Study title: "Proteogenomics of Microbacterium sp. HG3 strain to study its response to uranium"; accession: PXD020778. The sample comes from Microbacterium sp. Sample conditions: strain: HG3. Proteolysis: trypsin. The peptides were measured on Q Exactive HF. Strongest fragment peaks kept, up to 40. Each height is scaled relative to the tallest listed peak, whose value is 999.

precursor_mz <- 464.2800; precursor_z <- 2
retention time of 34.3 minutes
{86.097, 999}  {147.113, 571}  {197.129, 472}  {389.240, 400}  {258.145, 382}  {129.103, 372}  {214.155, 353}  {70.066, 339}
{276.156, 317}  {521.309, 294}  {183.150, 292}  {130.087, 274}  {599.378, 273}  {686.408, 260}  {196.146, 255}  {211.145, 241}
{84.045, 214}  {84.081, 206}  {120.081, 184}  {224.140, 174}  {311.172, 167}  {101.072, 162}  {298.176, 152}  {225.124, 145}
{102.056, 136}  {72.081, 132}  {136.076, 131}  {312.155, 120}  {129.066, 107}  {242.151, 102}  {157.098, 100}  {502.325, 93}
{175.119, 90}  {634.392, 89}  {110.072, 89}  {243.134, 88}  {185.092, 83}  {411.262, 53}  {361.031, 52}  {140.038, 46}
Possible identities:
1. QLSPIIEK 99%
Modifications: none; Formula: C42H74N10O13; Precursor mass error: +1.9 ppm; Matched intensity: 83%; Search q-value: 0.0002; Observed mass: 926.545 Da; Residues whose order the peaks leave open: Q1-L2
Fragment matches:
86.097: immonium L/I
147.113: y1
389.240: y3
258.145: y2-H2O
129.103: y1-H2O
214.155: a2
70.066: immonium P
276.156: y2
521.309: b5-H2O
183.150: int PI-CO
130.087: y1-NH3
599.378: y5
686.408: y6
211.145: int PI
84.045: immonium E-H2O
84.081: immonium K-NH3
224.140: b2-H2O
311.172: b3-H2O
101.072: a1
298.176: int LSP
225.124: b2-NH3
102.056: immonium E
312.155: b3-NH3
242.151: b2
157.098: int SP-CO
502.325: y4
634.392: b6-H2O
243.134: int IE
185.092: int SP
411.262: int LSPI